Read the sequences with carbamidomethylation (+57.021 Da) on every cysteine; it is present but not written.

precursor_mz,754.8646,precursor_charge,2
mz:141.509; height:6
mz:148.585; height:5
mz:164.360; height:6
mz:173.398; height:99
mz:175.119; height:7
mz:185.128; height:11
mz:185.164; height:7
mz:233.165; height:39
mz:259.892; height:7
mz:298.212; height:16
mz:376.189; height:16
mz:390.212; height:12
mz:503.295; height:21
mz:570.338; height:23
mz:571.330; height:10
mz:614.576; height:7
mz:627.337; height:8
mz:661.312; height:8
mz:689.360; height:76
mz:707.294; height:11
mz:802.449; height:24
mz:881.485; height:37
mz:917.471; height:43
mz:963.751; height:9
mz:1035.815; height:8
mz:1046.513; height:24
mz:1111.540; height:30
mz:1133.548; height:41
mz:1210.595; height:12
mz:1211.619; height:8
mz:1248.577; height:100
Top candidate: LFDSEDLGELTNR
Estimated probability: 99%
Not ruled out: -
Modified residues: none
Elemental formula: C64H101N17O25
Monoisotopic mass: 1507.7155 Da
Mass error: -0.5 ppm
Bonds covered: 9 of 12
From protein: NAD-specific glutamate dehydrogenase (gdhB, A0A0D8FYP6)
Position in protein: 1395-1407
Species: Ferrimicrobium acidiphilum
Precursor neutral mass: 1507.715 Da
Peak assignments:
mz,ion
175.119,y1
233.165,a2
376.189,b3
390.212,y3
503.295,y4
689.360,y6
707.294,b6
802.449,y7
917.471,y8
1046.513,y9
1133.548,y10
1248.577,y11
Probable co-eluting peptide: LALVDDPDVPGALGR (2+), giving b2 185.128, b3 298.212, y6 570.338, b6 627.337, y9 881.485, y11 1111.540

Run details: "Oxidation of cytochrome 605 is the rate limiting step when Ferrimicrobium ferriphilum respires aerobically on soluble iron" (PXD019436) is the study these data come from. Species: Ferrimicrobium acidiphilum DSM 19497. Experimental condition: run type: fraction series; strain: DSM 19497; material: cells; fraction: basic reverse phase fraction 08. Cleavage enzyme: trypsin. Mass spectrometer Orbitrap Fusion, fragmentation HCD.